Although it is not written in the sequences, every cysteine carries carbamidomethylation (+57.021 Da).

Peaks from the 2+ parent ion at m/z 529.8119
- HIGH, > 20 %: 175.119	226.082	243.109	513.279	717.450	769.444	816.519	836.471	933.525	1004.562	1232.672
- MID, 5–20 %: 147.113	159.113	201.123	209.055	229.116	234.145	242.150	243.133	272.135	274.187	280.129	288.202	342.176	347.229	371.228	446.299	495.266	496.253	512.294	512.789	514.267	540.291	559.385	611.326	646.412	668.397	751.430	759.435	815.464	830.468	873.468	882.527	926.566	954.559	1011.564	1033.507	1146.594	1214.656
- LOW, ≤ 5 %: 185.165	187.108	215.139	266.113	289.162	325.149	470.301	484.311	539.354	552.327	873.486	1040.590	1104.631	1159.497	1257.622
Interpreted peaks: 147.113 [y1], 226.082 [b2-NH3], 234.145 [y2], 243.109 [b2], 325.149 [b3-NH3], 342.176 [b3], 347.229 [y3], 371.228 [VASL internal], 446.299 [y4], 559.385 [y5], 646.412 [y6], 717.450 [y7], 816.519 [y8], 926.566 [y9-H2O]
Matches:
1. NQVASLVISK	0.99
Formula: C46H83N13O15
Calculated monoisotopic mass: 1057.6132 Da
Precursor error: -3.7 ppm
Bonds covered: 8 of 9
Protein match: Vitellogenin (NEMVEDRAFT_v1g205229, A7S177)
Location: 667-676
Species: Nematostella vectensis
Measured neutral mass: 1057.609 Da

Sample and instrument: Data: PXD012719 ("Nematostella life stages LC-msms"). Material from Nematostella vectensis was analysed. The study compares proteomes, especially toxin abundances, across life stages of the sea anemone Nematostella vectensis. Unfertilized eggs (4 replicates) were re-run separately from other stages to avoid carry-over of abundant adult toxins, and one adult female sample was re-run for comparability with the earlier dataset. Peptides were produced with trypsin as the protease. The instrument in this experiment was Q Exactive. Multiply charged fragments may be listed at their singly charged m/z, since the data were charge-deconvoluted.